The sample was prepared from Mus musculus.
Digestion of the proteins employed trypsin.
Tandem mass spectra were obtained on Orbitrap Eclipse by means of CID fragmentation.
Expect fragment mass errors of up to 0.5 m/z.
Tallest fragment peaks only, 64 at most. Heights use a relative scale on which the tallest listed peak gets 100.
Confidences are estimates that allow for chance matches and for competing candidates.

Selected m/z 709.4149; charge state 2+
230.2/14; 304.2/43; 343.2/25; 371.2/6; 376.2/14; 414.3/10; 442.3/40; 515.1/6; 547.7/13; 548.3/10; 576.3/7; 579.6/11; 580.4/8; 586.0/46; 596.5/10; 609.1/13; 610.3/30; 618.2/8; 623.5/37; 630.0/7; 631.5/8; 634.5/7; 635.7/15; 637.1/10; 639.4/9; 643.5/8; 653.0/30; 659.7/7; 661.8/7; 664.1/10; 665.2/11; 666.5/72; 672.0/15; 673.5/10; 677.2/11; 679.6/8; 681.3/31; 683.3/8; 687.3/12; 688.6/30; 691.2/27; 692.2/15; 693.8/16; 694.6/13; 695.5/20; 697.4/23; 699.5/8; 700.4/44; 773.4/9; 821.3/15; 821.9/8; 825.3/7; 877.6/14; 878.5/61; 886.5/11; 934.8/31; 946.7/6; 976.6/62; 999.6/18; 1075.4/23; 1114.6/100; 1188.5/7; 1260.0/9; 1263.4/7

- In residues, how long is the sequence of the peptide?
  The peptide has 10 residues.

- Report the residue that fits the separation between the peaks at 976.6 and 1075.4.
  The gap is 98.8, which matches valine (V), residue mass 99.1.

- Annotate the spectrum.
  304.2 -> y2; 976.6 -> y8; 1075.4 -> y9; 343.2 -> b1; 442.3 -> b2; 773.4 -> b5; 886.5 -> b6; 999.6 -> b7; 1114.6 -> b8; 515.1 -> y4-NH3; 699.5 -> y6-NH3; 414.3 -> a2; 700.4 -> precursor-H2O++

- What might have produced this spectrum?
  - [TMT6plex]-LVPYALLDER 0.99

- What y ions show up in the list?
  y2, y8 and y9.

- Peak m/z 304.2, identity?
  The peak at m/z 304.2 is assigned to y2, which represents the last 2 residues (ER), charge 1+.

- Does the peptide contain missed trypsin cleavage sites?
  No.